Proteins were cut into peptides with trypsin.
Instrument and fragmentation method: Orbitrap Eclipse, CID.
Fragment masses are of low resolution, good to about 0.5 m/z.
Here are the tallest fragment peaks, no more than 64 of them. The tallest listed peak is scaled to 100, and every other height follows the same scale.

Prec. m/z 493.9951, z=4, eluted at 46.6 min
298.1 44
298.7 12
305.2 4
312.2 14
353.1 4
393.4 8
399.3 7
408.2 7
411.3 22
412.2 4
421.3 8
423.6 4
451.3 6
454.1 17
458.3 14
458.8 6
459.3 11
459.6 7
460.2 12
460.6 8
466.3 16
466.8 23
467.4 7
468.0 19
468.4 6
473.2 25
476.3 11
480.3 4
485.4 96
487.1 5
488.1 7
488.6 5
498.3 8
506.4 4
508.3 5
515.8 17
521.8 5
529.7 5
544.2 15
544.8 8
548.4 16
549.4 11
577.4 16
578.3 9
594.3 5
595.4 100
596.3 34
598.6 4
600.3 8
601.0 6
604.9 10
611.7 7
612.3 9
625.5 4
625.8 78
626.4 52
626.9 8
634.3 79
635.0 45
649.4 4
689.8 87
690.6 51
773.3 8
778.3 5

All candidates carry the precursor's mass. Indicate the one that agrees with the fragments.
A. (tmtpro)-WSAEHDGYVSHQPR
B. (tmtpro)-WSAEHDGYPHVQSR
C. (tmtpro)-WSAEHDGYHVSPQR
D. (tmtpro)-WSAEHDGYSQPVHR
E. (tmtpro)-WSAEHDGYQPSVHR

(tmtpro)-WSAEHDGYQPSVHR, labeled E. Matching the b and y ions to the spectrum gives 14 for A, 14 for B, 14 for C, 16 for D and 19 for E.

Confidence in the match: confident
Fragment ions:
y(5)	595.4
b(9)^2	689.8
b(8)^2	625.8
y(5) isotope	596.3
y(3)	411.3
b(6)^2	515.8
y(5)-18	577.4
b(7)^2	544.2
y(2)	312.2
b(5)^2	458.3
y(4)	498.3
b(4)	778.3
b(3)	649.4
y(3) isotope	412.2
y(4)-18	480.3